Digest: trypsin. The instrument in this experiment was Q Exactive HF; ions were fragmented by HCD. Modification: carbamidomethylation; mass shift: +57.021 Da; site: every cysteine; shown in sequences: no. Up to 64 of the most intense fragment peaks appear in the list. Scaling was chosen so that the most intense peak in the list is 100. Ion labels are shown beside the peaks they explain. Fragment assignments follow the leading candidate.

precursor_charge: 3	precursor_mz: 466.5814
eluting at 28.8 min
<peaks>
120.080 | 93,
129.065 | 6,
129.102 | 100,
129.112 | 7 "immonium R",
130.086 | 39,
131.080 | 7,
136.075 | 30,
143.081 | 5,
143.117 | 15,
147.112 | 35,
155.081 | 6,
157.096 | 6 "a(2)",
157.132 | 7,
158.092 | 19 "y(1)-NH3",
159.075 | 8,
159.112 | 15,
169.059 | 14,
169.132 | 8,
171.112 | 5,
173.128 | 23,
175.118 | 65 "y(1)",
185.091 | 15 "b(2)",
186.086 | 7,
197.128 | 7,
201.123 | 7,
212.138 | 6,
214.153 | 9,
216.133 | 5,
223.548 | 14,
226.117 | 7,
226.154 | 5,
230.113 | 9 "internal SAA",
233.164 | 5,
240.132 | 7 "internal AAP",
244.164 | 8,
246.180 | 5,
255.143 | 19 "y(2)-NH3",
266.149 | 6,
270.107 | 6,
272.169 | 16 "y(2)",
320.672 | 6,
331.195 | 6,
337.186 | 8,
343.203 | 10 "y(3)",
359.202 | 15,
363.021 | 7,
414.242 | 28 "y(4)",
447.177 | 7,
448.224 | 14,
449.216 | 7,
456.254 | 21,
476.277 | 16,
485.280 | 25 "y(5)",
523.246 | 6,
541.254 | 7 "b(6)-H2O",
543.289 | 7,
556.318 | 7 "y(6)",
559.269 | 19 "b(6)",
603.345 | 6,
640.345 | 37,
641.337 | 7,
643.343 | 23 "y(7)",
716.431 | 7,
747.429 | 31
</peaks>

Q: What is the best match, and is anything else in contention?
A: SPTTTAPVSAAAAPR (very high, 99%)

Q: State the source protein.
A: ETS-related transcription factor Elf-2 (Elf2, Q9JHC9), residues 372 to 386.

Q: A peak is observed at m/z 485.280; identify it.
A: m/z 485.280 is y(5): the last 5 residues (AAAPR), charge 1+.

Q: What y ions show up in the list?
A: y1, y2, y3, y4, y5, y6 and y7.

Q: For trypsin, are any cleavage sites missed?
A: None were missed.